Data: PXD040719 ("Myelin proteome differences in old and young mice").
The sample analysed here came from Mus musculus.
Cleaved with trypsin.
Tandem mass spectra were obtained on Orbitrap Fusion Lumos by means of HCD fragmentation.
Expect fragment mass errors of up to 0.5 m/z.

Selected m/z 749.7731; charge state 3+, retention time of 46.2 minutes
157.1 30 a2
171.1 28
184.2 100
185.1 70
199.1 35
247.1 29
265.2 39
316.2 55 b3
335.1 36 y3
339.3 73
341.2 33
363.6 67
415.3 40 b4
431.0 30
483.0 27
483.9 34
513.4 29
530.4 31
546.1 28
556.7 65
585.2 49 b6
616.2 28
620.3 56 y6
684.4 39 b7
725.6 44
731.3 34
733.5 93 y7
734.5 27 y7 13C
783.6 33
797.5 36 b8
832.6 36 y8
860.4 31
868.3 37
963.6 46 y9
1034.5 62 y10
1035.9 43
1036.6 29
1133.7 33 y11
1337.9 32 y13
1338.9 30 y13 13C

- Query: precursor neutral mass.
  2246.297 Da, the result of (m/z minus 1.00728) times 3.

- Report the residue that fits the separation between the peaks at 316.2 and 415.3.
  Here the gap is 99.1, a match for valine (V) with its residue mass of 99.1.

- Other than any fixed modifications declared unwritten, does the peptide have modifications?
  No.

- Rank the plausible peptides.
  ALMVVAVLLGFVAMVLSVVGMK
Conf.: near certain
Alternative assignments: n/a